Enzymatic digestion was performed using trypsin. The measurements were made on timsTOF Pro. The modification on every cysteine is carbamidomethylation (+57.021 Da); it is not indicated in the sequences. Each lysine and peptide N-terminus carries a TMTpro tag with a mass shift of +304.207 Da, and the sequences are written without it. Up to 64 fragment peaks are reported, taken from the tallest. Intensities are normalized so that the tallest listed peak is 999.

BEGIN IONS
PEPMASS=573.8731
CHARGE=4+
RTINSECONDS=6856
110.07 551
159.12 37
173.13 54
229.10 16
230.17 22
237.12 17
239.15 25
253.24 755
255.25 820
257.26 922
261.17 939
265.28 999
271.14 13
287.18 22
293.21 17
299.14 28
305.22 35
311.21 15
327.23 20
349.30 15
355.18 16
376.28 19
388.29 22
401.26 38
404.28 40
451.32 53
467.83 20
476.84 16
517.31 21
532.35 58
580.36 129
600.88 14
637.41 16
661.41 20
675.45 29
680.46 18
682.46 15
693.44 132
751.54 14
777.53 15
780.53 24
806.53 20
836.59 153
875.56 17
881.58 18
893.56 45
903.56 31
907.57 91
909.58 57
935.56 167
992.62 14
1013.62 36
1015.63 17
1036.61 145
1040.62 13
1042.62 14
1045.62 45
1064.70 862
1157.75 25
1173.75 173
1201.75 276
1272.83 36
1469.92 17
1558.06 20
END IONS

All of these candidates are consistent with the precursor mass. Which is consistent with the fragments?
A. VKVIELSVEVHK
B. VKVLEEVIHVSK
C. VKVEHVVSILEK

Candidate C. The number of matched b and y ions is 3 for A, 3 for B and 11 for C.

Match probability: 90%
Peaks accounted for: 1064.70: b4 | 110.07: imm H | 1201.75: b5 | 1173.75: a5 | 836.59: b2 | 693.44: y3 | 580.36: y2 | 451.32: y1 | 893.56: y5 | 404.28: b1 | 401.26: b5+++ | 806.53: y4 | 661.41: internal KVE | 376.28: a1 | 1469.92: b8-NH3 | 875.56: y5-H2O | 992.62: y6